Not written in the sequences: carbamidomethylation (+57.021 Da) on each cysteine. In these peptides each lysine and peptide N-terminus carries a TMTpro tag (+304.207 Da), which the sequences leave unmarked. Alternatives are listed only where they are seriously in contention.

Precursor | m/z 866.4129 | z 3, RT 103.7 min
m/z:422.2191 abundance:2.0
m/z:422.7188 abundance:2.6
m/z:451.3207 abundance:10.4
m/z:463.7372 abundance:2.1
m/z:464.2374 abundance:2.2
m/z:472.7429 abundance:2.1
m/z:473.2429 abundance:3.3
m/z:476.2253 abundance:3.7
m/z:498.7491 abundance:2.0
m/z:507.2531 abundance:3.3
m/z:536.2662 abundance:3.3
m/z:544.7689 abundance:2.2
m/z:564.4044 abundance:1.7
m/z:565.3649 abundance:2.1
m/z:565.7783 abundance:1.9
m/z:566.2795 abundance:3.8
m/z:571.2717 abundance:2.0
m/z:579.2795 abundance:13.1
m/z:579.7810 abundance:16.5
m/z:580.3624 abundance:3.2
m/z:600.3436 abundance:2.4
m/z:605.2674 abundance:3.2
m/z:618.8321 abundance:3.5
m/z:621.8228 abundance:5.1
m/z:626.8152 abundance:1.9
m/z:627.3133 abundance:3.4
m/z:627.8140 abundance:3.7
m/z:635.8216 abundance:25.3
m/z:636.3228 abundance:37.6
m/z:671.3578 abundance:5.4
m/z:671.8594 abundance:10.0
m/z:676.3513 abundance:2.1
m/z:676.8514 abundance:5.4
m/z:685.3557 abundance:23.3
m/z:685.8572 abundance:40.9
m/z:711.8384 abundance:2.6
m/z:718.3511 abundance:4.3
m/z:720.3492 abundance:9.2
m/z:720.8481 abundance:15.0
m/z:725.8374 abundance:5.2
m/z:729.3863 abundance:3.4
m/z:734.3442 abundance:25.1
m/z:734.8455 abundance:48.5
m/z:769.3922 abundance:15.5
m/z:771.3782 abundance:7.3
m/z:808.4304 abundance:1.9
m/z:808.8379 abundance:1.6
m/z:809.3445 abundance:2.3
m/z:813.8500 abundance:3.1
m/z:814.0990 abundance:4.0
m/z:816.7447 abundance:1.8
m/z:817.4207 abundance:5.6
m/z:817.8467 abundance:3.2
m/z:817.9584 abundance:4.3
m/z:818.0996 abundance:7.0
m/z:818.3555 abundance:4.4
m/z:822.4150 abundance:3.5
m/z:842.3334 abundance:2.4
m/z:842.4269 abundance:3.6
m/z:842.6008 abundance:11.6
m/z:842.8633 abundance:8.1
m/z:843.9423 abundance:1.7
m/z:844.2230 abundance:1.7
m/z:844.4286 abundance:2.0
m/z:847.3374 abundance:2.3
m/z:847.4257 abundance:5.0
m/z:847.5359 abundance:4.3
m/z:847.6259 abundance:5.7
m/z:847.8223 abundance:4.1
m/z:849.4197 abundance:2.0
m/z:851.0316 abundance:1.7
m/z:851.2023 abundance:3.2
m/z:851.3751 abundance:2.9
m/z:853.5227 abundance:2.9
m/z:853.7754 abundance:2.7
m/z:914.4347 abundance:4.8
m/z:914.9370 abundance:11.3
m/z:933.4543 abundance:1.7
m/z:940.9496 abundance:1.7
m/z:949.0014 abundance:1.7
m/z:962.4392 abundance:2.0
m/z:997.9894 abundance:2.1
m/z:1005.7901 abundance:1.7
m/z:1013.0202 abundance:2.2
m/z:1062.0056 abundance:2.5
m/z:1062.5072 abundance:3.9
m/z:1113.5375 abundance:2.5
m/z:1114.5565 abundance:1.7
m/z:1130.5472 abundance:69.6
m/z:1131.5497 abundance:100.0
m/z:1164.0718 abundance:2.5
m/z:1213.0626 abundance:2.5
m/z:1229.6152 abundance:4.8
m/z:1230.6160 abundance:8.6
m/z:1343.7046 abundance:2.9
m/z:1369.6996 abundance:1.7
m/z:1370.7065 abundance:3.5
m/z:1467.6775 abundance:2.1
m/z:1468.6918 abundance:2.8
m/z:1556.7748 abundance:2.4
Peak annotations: [(422.2191, "b5(2+)"), (463.7372, "b6-H2O(2+)"), (464.2374, "b6-H2O(2+) 13C"), (472.7429, "b6(2+)"), (476.2253, "y3"), (507.2531, "b7-H2O(2+)"), (544.7689, "b8(2+)"), (565.7783, "y9(2+)"), (579.2795, "b9-H3PO4(2+)"), (579.7810, "b9-H3PO4(2+) 13C"), (600.3436, "b3"), (605.2674, "y4"), (635.8216, "b10-H3PO4(2+)"), (636.3228, "b10-H3PO4(2+) 13C"), (671.8594, "y11(2+)"), (685.3557, "b11-H3PO4(2+)"), (718.3511, "y5"), (725.8374, "b11-NH3(2+)"), (729.3863, "b4"), (734.3442, "b11(2+)"), (817.4207, "y6"), (914.4347, "y7-H2O"), (1062.5072, "y19-H3PO4(2+)"), (1130.5472, "y9"), (1229.6152, "y10"), (1369.6996, "b11-H3PO4"), (1467.6775, "b11"), (1468.6918, "b11 13C")]
Ranking:
1. ASHENTSGS(+79.97)LVPTDVLEWDR (toss-up, 55%)
2. ASHENTS(+79.97)GSLVPTDVLEWDR (long shot, 25%)
3. ASHENT(+79.97)SGSLVPTDVLEWDR (long shot, 20%)
Positional isomers that this scan does not fully resolve.
Source protein: histone acetyltransferase (PF3D7_0416400, C0H4A7)

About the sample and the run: Source species: Plasmodium falciparum 3D7. Digestion was done with trypsin. Acquisition: CID on Orbitrap Eclipse.